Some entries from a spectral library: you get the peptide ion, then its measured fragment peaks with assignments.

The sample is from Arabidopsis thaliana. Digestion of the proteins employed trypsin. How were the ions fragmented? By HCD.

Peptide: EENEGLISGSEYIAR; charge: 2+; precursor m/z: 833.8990
137.550; 17,
147.112; 27,
175.118; 106 "y1",
178.211; 82,
178.230; 999,
187.072; 24 "EG internal",
199.180; 83 "LI-CO internal",
213.087; 29,
226.082; 53 "EN-H2O internal",
227.174; 31 "LI internal",
231.097; 40 "a2",
241.081; 75 "b2-H2O",
244.092; 130 "EN internal",
246.156; 68 "y2",
259.091; 56 "b2",
274.106; 21 "GSE internal",
283.103; 40 "NEG-H2O internal",
301.114; 155 "NEG internal",
355.124; 162 "b3-H2O",
369.178; 27,
373.137; 30 "b3",
398.698; 29,
414.199; 28 "NEGL internal",
470.542; 29,
484.169; 67 "b4-H2O",
522.305; 96 "y4",
524.166; 79,
541.190; 71 "b5-H2O",
542.180; 28 "b5-NH3",
609.280; 29,
627.259; 38,
637.264; 27,
738.368; 28,
795.401; 297 "y7",
864.424; 46 "y8-H2O",
882.238; 51,
882.432; 878 "y8",
965.497; 26,
977.514; 32 "y9-H2O",
987.413; 31,
995.299; 19,
995.515; 693 "y9",
1108.602; 110 "y10",
1147.623; 37 "y11-H2O",
1148.527; 30,
1165.620; 394 "y11",
1294.665; 96 "y12",
1408.697; 67 "y13"
Confidence in the match: 0.99

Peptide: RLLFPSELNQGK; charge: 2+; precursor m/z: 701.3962
129.101; 205 "y1-H2O",
130.085; 123 "y1-NH3",
147.112; 132 "y1",
157.107; 48,
178.228; 680,
186.123; 57 "y2-H2O",
187.106; 45 "y2-NH3",
204.133; 381 "y2",
225.171; 36,
226.081; 46,
228.133; 40 "LN internal",
243.107; 70 "NQ internal",
270.143; 36,
270.191; 35 "b2",
296.123; 35 "PSE-H2O internal",
314.135; 62 "PSE internal",
314.181; 119 "y3-H2O",
315.166; 369 "y3-NH3",
332.191; 100 "y3",
348.712; 35 "b6-H2O 2+",
355.281; 57 "a3",
383.275; 122 "b3",
394.172; 71,
411.198; 74,
412.184; 75,
413.235; 55 "b7-H2O 2+",
429.209; 90 "y4-NH3",
446.236; 140 "y4",
502.349; 201 "a4",
513.318; 47 "b4-NH3",
530.344; 580 "b4",
541.261; 54 "PSELN internal",
542.288; 35 "y5-NH3",
559.315; 71 "y5",
684.373; 64,
692.884; 240 "parent-NH3 2+",
696.422; 84 "b6-H2O",
697.412; 42 "b6-NH3",
714.430; 119 "b6",
798.458; 49,
815.477; 306 "a7",
826.447; 104 "b7-NH3",
843.472; 999 "b7",
855.419; 58 "y8-NH3",
872.448; 124 "y8",
911.542; 47,
928.559; 271 "a8",
940.558; 35,
956.556; 372 "b8",
973.585; 100,
1025.579; 63,
1026.600; 48,
1042.605; 210 "a9",
1053.575; 92 "b9-NH3",
1070.599; 522 "b9",
1087.626; 118,
1153.633; 49,
1170.660; 283 "a10",
1198.657; 146 "b10",
1227.684; 72 "y11-H2O",
1238.656; 40 "b11-NH3",
1255.674; 107 "b11",
1256.680; 120 "b11 isotope",
1273.686; 104
Confidence in the match: 0.99

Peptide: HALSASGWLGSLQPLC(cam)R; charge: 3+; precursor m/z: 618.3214
159.091; 114 "W immonium",
169.698; 15,
171.149; 73,
174.138; 14,
175.119; 32 "y1",
178.201; 66,
178.214; 421,
178.233; 999,
178.251; 58,
183.149; 23,
187.087; 23,
199.144; 22,
207.079; 18,
209.103; 35 "b2",
250.004; 18,
263.108; 19,
328.174; 27,
335.150; 25 "y2",
341.702; 16,
406.201; 28,
528.265; 39 "y4-NH3",
545.287; 201 "y4",
606.298; 25 "b7-H2O",
624.312; 115 "b7",
655.335; 28,
656.318; 27 "y5-NH3",
657.309; 20,
673.342; 54 "y5",
782.398; 49 "a8",
786.425; 33 "y6",
792.382; 26 "b8-H2O",
810.393; 94 "b8",
868.395; 22,
873.463; 25 "y7",
908.499; 28,
913.461; 22 "y8-NH3",
930.482; 206 "y8",
1037.527; 31,
1043.570; 32 "y9",
1049.523; 28 "b11-H2O",
1235.215; 22
Confidence in the match: 0.99

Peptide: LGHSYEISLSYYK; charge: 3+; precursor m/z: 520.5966
136.075; 214 "Y immonium",
136.264; 17,
138.927; 21,
145.060; 21,
147.112; 102 "y1",
173.128; 136,
175.118; 27,
178.211; 141,
178.231; 999,
183.149; 84,
185.165; 94,
195.087; 33,
198.461; 22,
201.123; 75,
211.145; 34,
213.159; 52,
223.107; 81,
236.161; 21,
251.103; 50,
265.641; 36,
288.155; 39 "SLS internal",
292.165; 36 "y2-H2O",
308.172; 59 "b3",
310.176; 211 "y2",
346.177; 44,
395.202; 42 "b4",
433.207; 46,
442.894; 27,
473.239; 75 "y3",
517.214; 40,
517.309; 57,
530.276; 40,
540.257; 39 "b5-H2O",
558.268; 39 "b5",
560.270; 231 "y4",
561.281; 49,
574.227; 31,
630.399; 63,
641.305; 37,
659.312; 58 "a6",
669.298; 80 "b6-H2O",
673.355; 78 "y5",
687.309; 206 "b6",
701.404; 26,
727.447; 93,
760.385; 192 "y6",
828.487; 65,
829.478; 44
Confidence in the match: 0.99